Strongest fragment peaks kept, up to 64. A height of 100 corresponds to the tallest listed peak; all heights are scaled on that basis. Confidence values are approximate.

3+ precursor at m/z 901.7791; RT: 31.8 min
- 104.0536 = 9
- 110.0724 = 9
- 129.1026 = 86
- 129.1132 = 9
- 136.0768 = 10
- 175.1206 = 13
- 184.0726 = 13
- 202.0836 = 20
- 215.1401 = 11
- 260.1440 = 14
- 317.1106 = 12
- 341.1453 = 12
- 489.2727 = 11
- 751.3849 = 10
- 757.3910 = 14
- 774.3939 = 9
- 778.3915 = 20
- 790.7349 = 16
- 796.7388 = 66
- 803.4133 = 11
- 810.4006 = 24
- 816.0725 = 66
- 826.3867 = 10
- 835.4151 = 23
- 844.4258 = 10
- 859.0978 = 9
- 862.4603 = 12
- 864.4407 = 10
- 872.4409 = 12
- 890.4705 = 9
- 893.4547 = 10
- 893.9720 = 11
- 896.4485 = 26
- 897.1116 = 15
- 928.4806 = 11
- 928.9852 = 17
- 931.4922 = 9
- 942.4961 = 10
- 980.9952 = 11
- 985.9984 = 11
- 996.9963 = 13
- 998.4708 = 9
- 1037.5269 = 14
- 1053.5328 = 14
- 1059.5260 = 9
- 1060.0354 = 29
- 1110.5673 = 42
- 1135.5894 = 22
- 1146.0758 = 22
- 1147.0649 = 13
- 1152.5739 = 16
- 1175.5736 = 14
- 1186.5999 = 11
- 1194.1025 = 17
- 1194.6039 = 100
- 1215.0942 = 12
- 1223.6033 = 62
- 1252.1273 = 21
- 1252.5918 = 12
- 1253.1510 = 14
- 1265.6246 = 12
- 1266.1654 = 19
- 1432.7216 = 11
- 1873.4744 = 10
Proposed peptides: {"NSDPATFDIHDRVNYAVEHSFLR": "90%"}
PTMs: none
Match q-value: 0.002
Species: Acididesulfobacillus acetoxydans
Annotation:
110.07 → imm(H)
129.11 → imm(R)
136.08 → imm(Y)
175.12 → y1
184.07 → b2-H2O
202.08 → b2
317.11 → b3
803.41 → y13++
928.48 → y15++
928.99 → y15++ M+1
986.00 → y16++
1059.53 → y17++
1194.10 → y20++

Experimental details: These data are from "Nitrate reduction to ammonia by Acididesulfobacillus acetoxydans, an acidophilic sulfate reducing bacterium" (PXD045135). The sample originates from Acididesulfobacillus acetoxydans. Recorded for this sample: strain: DSM 29876; material: cells; medium: anoxic basal medium with glycerol and yeast extract; time: mid-exponential phase; treatment: nitrate as electron acceptor (20 mM nitrate). For digestion, trypsin was used. Acquired on Orbitrap Exploris 480 with HCD.